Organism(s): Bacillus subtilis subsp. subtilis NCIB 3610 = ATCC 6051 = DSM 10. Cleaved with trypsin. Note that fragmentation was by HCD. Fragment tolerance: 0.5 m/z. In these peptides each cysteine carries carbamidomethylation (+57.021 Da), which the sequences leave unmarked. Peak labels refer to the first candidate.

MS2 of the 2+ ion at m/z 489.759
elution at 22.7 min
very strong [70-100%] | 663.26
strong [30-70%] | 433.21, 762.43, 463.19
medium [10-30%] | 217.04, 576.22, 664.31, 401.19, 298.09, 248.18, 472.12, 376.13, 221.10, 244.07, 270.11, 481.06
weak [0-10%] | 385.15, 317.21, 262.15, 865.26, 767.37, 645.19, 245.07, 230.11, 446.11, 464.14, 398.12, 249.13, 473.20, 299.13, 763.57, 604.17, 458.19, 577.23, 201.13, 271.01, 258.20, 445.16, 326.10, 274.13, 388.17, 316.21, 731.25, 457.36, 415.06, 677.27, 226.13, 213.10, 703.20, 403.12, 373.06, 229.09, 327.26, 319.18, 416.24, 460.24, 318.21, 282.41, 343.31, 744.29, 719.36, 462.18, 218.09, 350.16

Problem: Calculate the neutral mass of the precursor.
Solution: From (m/z − 1.00728) × 2 we get 977.503 Da.

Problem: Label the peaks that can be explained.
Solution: 217.04 [b2+]; 230.11 [y2-H2O+]; 248.18 [y2+]; 298.09 [b3-H2O+]; 316.21 [b3+]; 319.18 [y3+]; 376.13 [y4+]; 385.15 [b4-H2O+]; 403.12 [b4+]; 445.16 [y5-H2O+]; 463.19 [y5+]; 464.14 [y5+ 13C]; 576.22 [y6+]; 577.23 [y6+ 13C]; 663.26 [y7+]; 664.31 [y7+ 13C]; 731.25 [b8+]; 744.29 [y8-H2O+]; 762.43 [y8+]; 763.57 [y8+ 13C]

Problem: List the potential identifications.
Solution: DTVSISGATK (prob. 0.99)

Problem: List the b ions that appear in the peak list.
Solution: b2, b3, b4 and b8.